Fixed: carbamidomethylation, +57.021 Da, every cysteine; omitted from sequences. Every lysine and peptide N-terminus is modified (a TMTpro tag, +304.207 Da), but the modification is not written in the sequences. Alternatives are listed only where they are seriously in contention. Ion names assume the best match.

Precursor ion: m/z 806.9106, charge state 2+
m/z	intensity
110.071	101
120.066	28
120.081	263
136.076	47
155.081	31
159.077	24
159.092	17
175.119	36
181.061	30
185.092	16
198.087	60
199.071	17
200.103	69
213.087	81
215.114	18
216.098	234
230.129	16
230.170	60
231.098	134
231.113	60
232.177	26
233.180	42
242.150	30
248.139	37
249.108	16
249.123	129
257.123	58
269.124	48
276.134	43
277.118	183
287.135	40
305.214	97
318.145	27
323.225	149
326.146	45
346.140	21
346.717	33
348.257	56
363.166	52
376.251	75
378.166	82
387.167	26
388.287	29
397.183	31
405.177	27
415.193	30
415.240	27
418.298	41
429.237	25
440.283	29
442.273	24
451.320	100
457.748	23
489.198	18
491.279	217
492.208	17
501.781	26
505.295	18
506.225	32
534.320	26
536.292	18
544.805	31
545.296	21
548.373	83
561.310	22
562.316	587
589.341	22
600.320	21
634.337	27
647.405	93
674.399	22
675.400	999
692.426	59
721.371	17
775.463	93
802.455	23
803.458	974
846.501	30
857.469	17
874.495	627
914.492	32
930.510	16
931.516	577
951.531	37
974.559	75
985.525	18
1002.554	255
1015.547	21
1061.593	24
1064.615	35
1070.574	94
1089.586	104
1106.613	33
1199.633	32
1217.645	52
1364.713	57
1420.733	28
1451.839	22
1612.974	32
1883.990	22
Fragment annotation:
mz,ion
120.066,y1 +T
249.108,y2 +E
376.251,b1 +A
491.279,b2 +D
562.316,b3 +A
675.400,b4 +L
803.458,b5 +Q
874.495,b6 +A
931.516,b7 +G
1002.554,b8 +A
1089.586,b9 +S
1217.645,b10 +Q
1364.713,b11 +F
231.098,y2-18
378.166,y3-18
506.225,y4-18
857.469,b6-17
914.492,b7-17
985.525,b8-17
1199.633,b10-18
348.257,a1
534.320,a3
647.405,a4
775.463,a5
846.501,a6
974.559,a8
1061.593,a9
159.077,internal AS
198.087,internal SQ-18
200.103,internal QA
216.098,internal SQ
242.150,internal LQ
248.139,internal QF-28
249.123,internal FE-28
257.123,internal QAG
269.124,internal ASQ-18
276.134,internal QF
277.118,internal FE
287.135,internal ASQ
363.166,internal SQF
387.167,internal QFE-18
405.177,internal QFE
492.208,internal SQFE
120.081,imm F
305.214,intact tag
Peptide: ADALQAGASQFET, 0.99
PTMs: only the fixed ones
Elemental formula: C63[13C]7H110N16[15N]2O25
Monoisotopic mass: 1611.8065 Da
Precursor mass error: +0.1 ppm
Matched intensity: 77%
Bonds covered: 12 of 12
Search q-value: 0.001

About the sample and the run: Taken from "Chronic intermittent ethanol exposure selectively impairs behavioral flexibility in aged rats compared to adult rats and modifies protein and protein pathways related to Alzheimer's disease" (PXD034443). The biological source of the sample is Rattus norvegicus. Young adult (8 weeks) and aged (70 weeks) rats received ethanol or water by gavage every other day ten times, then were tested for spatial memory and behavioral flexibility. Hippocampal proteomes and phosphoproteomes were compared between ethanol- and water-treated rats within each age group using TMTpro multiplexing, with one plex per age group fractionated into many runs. Digestion of the proteins employed trypsin. Measurements were performed with Q Exactive HF as the instrument.